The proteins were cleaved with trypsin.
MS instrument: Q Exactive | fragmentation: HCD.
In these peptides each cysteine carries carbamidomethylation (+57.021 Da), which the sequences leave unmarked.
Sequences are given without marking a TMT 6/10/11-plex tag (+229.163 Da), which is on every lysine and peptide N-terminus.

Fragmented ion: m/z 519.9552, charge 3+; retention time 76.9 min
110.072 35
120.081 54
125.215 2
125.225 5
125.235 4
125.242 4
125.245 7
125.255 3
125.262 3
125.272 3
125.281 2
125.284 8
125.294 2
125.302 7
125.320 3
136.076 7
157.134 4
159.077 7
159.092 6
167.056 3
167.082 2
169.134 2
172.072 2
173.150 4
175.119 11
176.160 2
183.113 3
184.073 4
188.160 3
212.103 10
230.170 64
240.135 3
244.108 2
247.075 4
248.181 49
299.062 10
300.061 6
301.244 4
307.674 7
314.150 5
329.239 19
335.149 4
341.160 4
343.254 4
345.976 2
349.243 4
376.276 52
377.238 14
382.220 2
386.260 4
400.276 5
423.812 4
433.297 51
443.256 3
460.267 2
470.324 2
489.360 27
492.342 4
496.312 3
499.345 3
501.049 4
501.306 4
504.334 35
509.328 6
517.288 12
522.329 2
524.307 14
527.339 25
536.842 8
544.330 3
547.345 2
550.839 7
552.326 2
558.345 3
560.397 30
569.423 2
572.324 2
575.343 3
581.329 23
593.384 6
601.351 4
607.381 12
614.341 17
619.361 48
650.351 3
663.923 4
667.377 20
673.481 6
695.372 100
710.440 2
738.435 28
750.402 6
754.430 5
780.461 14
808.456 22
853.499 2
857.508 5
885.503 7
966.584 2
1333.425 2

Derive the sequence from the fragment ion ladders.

Precursor m/z = 519.9552, charge = 3+, neutral mass = 1556.844 Da.

y series, read from the C-terminus, beginning at water plus a proton (19.018):
y1 376.276: +357.258 = K(+229.16)
y2 433.297: +57.021 = G
y3 504.334: +71.037 = A
y4 619.361: +115.027 = D
y5 750.402: +131.041 = M
From the final y ion to the full peptide (MH+): 807.45 = residues not identified by this step

b series, reading in from the N-terminus, initial value a proton (1.007):
b1 377.238: +376.231 = F with the terminal +229.16
b2 524.307: +147.069 = F
b3 581.329: +57.022 = G
b4 695.372: +114.043 = N
b5 808.456: +113.084 = L/I

The peptide in the match is FFGNLMDAGK, at 1556.843 Da by calculation. These steps cannot tell L from I.

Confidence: high
What each peak is: 120.081 (immonium F); 230.170 (cleaved tag); 349.243 (a1); 376.276 (y1); 377.238 (b1); 433.297 (y2); 496.312 (a2); 504.334 (y3); 524.307 (b2); 581.329 (b3); 601.351 (y4-H2O); 619.361 (y4); 667.377 (a4); 695.372 (b4); 750.402 (y5); 780.461 (a5); 808.456 (b5)